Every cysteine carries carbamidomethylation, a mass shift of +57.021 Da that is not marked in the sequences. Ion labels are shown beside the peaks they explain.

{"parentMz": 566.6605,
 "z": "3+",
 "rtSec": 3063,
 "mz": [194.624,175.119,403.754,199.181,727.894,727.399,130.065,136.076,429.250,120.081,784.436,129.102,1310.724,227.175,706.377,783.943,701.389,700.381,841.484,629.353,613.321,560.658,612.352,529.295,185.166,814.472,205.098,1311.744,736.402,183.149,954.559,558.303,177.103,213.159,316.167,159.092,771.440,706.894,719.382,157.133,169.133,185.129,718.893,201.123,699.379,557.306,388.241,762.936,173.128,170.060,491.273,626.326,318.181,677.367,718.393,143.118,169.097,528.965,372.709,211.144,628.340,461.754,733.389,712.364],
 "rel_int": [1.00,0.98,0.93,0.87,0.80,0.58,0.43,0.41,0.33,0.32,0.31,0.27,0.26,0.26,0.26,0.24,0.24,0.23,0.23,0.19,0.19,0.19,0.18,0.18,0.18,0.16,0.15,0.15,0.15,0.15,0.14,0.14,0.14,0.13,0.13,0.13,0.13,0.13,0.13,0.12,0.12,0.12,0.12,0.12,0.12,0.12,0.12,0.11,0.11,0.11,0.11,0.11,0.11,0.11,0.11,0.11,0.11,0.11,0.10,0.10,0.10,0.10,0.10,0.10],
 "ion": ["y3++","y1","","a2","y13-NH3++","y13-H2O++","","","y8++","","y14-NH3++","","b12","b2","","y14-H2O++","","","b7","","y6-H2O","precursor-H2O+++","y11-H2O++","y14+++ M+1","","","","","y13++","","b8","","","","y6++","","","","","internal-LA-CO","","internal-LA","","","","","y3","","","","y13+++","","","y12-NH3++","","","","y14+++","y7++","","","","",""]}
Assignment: LLTEIRDLLAGDGRR 0.90
Modifications: none
Molecular formula: C72H128N24O23
Monoisotopic mass: 1696.9584 Da
Explained intensity: 53%
Backbone bonds with an ion: 7 of 14
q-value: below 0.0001
Protein: Large-conductance mechanosensitive channel (mscL, Q0RGA4)
Species: Frankia alni
Neutral mass: 1696.960 Da
Probably mixed in: GFLLAAPVADR/2 at m/z 565.32, with b2 205.098, b3 318.181, y5 557.306, y6 628.340, y7 699.379

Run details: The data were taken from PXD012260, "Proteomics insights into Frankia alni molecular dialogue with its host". Sample species: Frankia alni ACN14a. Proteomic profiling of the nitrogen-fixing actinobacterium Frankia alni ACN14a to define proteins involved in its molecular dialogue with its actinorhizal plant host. Digestion: trypsin. The experiment used Q Exactive as its mass spectrometer.